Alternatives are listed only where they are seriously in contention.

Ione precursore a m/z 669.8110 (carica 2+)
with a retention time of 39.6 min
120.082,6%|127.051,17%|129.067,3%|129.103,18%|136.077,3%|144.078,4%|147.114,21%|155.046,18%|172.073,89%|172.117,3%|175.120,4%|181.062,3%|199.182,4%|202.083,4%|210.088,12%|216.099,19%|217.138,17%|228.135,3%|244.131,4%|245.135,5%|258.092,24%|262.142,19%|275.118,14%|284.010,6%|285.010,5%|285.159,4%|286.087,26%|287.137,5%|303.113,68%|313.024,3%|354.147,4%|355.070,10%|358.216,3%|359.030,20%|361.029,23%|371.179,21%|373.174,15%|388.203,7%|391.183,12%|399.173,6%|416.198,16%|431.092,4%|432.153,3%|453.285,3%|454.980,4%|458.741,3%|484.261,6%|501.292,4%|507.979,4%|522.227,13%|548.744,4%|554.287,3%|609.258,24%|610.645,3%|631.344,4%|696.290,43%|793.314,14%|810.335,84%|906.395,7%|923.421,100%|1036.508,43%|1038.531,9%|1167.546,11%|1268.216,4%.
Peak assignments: 147.114: y1+, 262.142: y2+, 391.183: y3+, 522.227: y4+, 609.258: y5+, 696.290: y6+, 810.335: y7+, 923.421: y8+, 1036.508: y9+, 1167.546: y10+, 172.073: b2+, 303.113: b3+, 416.198: b4+, 129.103: y1-H2O+, 244.131: y2-H2O+, 373.174: y3-H2O+, 793.314: y7-NH3+, 906.395: y8-NH3+, 155.046: b2-NH3+, 286.087: b3-NH3+, 399.173: b4-NH3+, 144.078: a2+, 275.118: a3+, 388.203: a4+, 202.083: int(NS), 217.138: int(ML-CO), 228.135: int(LN), 245.135: int(ML), 358.216: int(MLL)
Likeliest peptide: GNMLLNSSMEDK
Confidence: 0.99
Molecular formula: C53H91N15O21S2; Mass error: +8.9 ppm; Bonds covered: 10 of 11; Organism: Homo sapiens; Measured neutral mass: 1337.607 Da; Residues the ladder does not order: G1-N2

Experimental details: The sample was taken from Homo sapiens. Acquired with HCD fragmentation.